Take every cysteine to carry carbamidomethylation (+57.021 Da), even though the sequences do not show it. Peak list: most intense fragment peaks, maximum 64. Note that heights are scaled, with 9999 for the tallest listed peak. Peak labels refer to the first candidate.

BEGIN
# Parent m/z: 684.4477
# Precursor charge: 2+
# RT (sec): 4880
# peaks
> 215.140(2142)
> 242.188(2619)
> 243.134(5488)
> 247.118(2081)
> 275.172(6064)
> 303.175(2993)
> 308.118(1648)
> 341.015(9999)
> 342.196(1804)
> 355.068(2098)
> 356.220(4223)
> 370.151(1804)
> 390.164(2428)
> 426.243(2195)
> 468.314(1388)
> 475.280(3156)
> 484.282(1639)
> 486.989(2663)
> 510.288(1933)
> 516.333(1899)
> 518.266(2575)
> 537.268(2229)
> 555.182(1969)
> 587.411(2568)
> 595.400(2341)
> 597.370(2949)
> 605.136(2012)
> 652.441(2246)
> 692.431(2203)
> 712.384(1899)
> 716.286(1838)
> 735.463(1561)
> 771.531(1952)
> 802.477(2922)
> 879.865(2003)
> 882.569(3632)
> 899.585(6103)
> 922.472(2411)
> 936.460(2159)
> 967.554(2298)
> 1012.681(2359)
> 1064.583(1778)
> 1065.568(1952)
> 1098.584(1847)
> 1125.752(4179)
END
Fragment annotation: 899.59: y8, 243.13: b2, 356.22: b3, 1125.75: y10, 882.57: y8-NH3, 597.37: b5, 242.19: y2-H2O, 587.41: y5, 1012.68: y9, 692.43: b6-H2O, 215.14: a2, 771.53: y7, 468.31: LLQL internal
Potential peptides:
1. IELLQLATLLLK (prob. 0.90)
Modified residues: none
Error: +0.7 ppm
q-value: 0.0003
Measured neutral mass: 1366.881 Da

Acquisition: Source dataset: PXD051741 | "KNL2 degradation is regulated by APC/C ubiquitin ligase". The sample derives from Arabidopsis thaliana. Sample conditions: extract: IgG bead affinity purification, in-gel tryptic digest. Digestion protease: trypsin. Mass spectrometer: maXis.